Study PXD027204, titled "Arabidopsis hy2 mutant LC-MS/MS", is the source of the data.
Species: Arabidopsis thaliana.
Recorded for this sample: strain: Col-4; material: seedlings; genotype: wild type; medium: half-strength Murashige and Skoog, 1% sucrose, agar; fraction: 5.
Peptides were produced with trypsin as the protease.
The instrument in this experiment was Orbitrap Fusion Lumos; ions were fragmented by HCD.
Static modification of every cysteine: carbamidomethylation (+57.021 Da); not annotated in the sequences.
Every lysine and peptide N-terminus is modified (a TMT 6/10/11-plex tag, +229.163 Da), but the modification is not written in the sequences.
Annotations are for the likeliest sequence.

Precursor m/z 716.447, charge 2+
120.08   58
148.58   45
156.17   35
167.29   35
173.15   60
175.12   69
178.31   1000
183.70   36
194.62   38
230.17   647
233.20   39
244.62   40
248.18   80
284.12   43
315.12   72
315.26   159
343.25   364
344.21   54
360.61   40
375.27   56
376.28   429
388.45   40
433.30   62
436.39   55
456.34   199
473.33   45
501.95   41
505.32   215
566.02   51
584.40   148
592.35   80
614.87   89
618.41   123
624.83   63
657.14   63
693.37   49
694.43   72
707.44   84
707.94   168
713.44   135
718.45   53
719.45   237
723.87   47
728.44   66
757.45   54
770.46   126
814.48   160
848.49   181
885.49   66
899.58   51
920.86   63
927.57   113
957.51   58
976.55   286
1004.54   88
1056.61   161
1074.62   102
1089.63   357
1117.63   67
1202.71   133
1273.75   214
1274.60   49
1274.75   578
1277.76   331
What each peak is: 376.28 -> y1, 505.32 -> y2, 618.41 -> y3, 719.45 -> y4, 848.49 -> y5, 976.55 -> y6, 1089.63 -> y7, 343.25 -> b1, 456.34 -> b2, 584.40 -> b3, 713.44 -> b4, 814.48 -> b5, 927.57 -> b6, 1056.61 -> b7, 315.26 -> a1, 899.58 -> a6, 707.44 -> precursor-H2O++, 707.94 -> precursor-NH3++, 230.17 -> intact tag
Top hit: LLQETIEK
Assignment confidence: almost certain, 99%
Close rivals: nothing close
Modified residues: only the fixed ones; Chemical formula: C59[13C]8H116N12[15N]2O19; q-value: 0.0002; Measured neutral mass: 1430.879 Da